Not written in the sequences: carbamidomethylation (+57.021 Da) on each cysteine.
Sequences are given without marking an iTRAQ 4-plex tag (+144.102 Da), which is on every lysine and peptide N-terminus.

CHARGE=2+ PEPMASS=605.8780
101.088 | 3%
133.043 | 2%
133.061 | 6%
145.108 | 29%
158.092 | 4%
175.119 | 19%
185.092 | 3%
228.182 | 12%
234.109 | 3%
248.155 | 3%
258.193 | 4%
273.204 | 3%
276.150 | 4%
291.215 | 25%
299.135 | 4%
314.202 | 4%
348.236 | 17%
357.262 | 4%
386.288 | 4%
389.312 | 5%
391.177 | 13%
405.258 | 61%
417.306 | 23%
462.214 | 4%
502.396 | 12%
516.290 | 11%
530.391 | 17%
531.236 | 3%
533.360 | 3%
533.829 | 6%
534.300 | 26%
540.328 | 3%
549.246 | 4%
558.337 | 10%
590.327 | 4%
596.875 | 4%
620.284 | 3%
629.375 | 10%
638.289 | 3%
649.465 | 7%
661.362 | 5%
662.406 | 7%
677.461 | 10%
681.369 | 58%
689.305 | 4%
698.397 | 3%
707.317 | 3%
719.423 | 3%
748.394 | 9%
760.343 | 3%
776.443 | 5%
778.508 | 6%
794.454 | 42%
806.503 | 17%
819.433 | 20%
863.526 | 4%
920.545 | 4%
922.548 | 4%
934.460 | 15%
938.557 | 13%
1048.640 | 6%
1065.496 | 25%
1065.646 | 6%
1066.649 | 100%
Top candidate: KIFEGGK [0.50]; alternatively KLFEGGK [0.50]
I/L variants: identical fragment masses.
Labelled peaks (first sequence): 405.26 y3 | 681.37 y5 | 794.45 y6 | 145.11 tag ion | 534.30 y4 | 291.22 y1 | 417.31 b1 | 348.24 y2 | 530.39 b2 | 806.50 b4 | 502.40 a2 | 516.29 y4-18 | 677.46 b3 | 649.47 a3 | 778.51 a4 | 776.44 y6-18 | 389.31 a1 | 596.88 prec-18^2+ | 920.55 b6 | 863.53 b5 | 273.20 y1-18

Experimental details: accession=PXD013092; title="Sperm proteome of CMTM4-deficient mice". The biological source of the sample is Mus musculus. Recorded for this sample: material: sperm; itraq mix: Cmtm4 knockout and wild type. The peptides come from proteins digested with trypsin. Spectra from Q Exactive.